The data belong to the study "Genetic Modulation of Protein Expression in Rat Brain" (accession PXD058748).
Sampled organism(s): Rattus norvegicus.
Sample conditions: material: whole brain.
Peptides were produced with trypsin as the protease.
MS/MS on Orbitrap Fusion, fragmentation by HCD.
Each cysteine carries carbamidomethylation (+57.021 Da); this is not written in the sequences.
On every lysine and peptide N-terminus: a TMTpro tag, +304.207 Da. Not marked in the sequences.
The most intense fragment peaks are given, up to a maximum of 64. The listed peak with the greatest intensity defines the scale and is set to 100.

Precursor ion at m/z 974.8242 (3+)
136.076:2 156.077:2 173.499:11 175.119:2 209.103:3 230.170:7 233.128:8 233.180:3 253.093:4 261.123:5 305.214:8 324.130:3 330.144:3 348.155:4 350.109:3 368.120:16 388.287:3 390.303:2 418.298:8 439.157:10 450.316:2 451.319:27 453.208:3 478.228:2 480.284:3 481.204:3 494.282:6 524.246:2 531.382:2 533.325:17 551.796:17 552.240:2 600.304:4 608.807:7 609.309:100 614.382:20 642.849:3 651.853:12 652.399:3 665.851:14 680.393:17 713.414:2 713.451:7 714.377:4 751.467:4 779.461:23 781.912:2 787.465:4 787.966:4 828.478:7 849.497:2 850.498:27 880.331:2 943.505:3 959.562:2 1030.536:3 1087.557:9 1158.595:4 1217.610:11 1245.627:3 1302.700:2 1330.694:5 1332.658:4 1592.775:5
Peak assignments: 451.319 (y1 +K); 614.382 (y2 +Y); 713.451 (y3 +V); 828.478 (y4 +D); 943.505 (y5 +D); 1030.536 (y6 +S); 1087.557 (y7 +G); 1158.595 (y8 +A); 1245.627 (y9 +S); 1332.658 (y10 +S); 1592.775 (y12 +PY); 418.298 (b1 +I); 533.325 (b2 +D); 680.393 (b3 +F); 779.461 (b4 +V); 850.498 (b5 +A); 494.282 (b6++ +H); 551.796 (b7++ +D); 1217.610 (b8 +D); 609.309 (b8++); 1330.694 (b9 +I); 665.851 (b9++); 714.377 (b10++ +P); 600.304 (b8-H2O++); 390.303 (a1); 652.399 (a3); 751.467 (a4); 1302.700 (a9); 209.103 (AH internal); 233.128 (PY-CO internal); 253.093 (HD internal); 261.123 (PY internal); 324.130 (AHD internal); 330.144 (PYS-H2O internal); 348.155 (PYS internal); 368.120 (HDD internal); 439.157 (AHDD internal); 481.204 (HDDI internal); 136.076 (immonium Y); 305.214 (whole tag)
Match: IDFVAHDDIPYSSAGSDDVYK [0.99]
Modified residues: only the fixed ones
Calculated mass: 2921.4580 Da
Share of listed intensity explained: 83%
Cleavages seen: 20 of 20
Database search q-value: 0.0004
Observed mass: 2921.451 Da
Residues the ladder does not order: none